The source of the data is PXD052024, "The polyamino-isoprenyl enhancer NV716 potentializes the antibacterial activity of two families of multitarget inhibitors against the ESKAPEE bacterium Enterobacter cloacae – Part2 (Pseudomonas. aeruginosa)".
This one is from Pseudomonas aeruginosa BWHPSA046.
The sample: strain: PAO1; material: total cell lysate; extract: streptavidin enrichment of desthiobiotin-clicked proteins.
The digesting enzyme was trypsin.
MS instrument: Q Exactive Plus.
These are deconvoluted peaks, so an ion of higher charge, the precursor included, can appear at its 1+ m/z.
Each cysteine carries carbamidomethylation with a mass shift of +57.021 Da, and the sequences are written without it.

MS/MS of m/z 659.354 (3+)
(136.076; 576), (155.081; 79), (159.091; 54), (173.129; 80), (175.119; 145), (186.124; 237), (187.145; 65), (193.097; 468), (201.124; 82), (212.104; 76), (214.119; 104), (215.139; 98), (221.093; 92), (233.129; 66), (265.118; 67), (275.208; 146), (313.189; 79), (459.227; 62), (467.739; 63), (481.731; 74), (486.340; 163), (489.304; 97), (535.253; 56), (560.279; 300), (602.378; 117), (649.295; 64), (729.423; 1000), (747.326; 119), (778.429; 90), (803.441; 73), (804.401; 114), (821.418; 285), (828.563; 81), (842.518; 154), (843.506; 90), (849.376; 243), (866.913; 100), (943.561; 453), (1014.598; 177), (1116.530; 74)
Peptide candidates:
1) YEQEK(carb)QIATLAGDVVLR (confidence 0.50)
2) (carb)-YEQEKQIATLAGDVVLR (confidence 0.30)
3) something else (confidence 0.20)
The site of the modification is ambiguous.
Protein's organism: Pseudomonas aeruginosa | Neutral mass: 1975.040 Da
Peak identities, taking the likeliest candidate: Imm-Y at 136.076, y1 at 175.119, TL-CO internal at 187.145, TL internal at 215.139, a2 at 265.118, QIA internal at 313.189, b7++ at 481.731, y4 at 486.340, y7 at 729.423, y14++ at 778.429, y8 at 842.518, b6 at 849.376, y9 at 943.561, y10 at 1014.598, b9-H2O at 1116.530